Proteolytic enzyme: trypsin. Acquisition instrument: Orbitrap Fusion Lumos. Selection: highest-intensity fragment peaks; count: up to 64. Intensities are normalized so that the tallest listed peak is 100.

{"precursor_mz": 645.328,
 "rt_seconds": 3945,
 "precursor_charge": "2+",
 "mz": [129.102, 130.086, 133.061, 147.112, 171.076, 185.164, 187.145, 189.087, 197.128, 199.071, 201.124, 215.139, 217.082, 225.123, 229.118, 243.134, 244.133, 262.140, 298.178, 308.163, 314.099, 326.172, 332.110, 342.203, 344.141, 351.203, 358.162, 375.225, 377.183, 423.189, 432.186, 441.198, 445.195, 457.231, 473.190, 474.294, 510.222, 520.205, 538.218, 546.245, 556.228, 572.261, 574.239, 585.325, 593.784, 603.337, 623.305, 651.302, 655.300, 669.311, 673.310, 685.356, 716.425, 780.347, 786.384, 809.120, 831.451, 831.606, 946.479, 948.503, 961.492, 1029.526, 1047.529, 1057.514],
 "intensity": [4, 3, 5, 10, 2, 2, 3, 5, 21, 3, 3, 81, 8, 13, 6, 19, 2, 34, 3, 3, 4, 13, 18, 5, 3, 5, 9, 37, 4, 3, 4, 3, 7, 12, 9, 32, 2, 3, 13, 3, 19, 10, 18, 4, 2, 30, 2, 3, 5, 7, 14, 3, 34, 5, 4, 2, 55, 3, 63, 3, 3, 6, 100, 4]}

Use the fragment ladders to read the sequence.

The precursor has m/z 645.328 and charge 2+, which gives a neutral mass of 1288.641 Da.

y ions: C-terminus first, starting mass water plus a proton (19.018):
y1 147.112: +128.094 = K
y2 262.140: +115.028 = D
y3 375.225: +113.085 = L/I
y4 474.294: +99.069 = V
y5 603.337: +129.043 = E
y6 716.425: +113.088 = L/I
y7 831.451: +115.026 = D
y8 946.479: +115.028 = D
y9 1047.529: +101.050 = T
From the last y ion up to MH+: 242.12 = perhaps E + L/I, or K + N, or N + Q (order unknown)

Series: b; read from: N-terminus; start: a proton (1.007):
b2 243.134: +242.127 = perhaps E + L/I, or K + N (order unknown)
b 574.239: +331.105 = an unresolved gap

The steps fix [gap 242.127]TDDLEVLDK, where a mass stands for residues that they leave open. Each L may be isoleucine.

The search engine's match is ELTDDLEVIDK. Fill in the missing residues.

EL weighs 242.127, for the gap of 242.127.
Whole peptide: calculated 1288.640 Da, measured 1288.641.

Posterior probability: 0.99
Annotation:
mz,ion
129.102,y1-H2O
130.086,y1-NH3
147.112,y1
189.087,TD-CO internal
199.071,TD-H2O internal
201.124,DL-CO internal
215.139,a2
217.082,TD internal
225.123,b2-H2O
229.118,DL internal
243.134,b2
244.133,y2-H2O
262.140,y2
314.099,TDD-H2O internal
326.172,b3-H2O
332.110,TDD internal
342.203,LEV internal
358.162,DLE internal
375.225,y3
441.198,b4-H2O
445.195,LTDD internal
457.231,DLEV internal
473.190,DDLE internal
474.294,y4
546.245,a5
556.228,b5-H2O
574.239,b5
585.325,y5-H2O
603.337,y5
669.311,b6-H2O
716.425,y6
831.451,y7
946.479,y8
1029.526,y9-H2O
1047.529,y9